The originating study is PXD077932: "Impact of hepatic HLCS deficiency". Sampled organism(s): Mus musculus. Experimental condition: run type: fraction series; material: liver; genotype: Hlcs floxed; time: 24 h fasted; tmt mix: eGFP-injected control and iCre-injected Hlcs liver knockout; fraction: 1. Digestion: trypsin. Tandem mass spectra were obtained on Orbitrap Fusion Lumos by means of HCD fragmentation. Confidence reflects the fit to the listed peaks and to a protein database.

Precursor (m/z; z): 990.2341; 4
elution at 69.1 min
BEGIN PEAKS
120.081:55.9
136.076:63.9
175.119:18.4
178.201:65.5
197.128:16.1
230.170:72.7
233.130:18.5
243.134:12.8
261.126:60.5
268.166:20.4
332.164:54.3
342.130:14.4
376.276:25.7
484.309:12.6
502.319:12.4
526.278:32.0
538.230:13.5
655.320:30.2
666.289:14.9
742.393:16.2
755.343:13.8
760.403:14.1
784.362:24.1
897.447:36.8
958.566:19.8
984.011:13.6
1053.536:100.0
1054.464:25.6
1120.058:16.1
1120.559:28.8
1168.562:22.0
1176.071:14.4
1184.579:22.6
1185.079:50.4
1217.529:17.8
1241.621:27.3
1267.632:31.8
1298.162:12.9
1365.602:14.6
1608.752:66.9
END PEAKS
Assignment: M[+15.9949]LAPYYNQGYFLIEEGSK[+229.1629]PEDVDGVLEEFGFR
Chance of being right: 0.99
Next best: none
Mods: oxidation on M1 and a TMT 6/10/11-plex tag on K18
Elemental formula: C179[13C]4H266N39[15N]O56S
Mass error: +1.3 ppm
Share of listed intensity explained: 83%
Backbone bonds with an ion: 16 of 31
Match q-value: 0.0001
Organism: Mus musculus
Order taken from the database: M1-L2, P4-Y6, N7-G9, F11-I13, E15-K18, P19-D21, G24-V25, F29-F31
Labelled peaks: y(9) at 1053.536; intact tag at 230.170; y(14) at 1608.752; imm Y at 136.076; b(2) at 261.126; imm F at 120.081; b(3) at 332.164; y(19)++ iso1 at 1185.079; y(7) at 897.447; y(4) at 526.278; y(11) at 1267.632; y(5) at 655.320; y(18)++ iso1 at 1120.559; b(9) at 1054.464; y(6) at 784.362; y(19)++ at 1184.579; y(10) at 1168.562; b(3)-CH4SO at 268.166; a(2) at 233.130; y(1) at 175.119; b(10) at 1217.529; b(2)-CH4SO at 197.128; y(18)++ at 1120.058; internal-PYYNQ at 666.289; internal-PED at 342.130; y(19)-NH3++ at 1176.071; b(6) at 755.343; internal-PYYN at 538.230; internal-IE at 243.134; internal-GSK[+229.1629]-H2O at 484.309; internal-GSK[+229.1629] at 502.319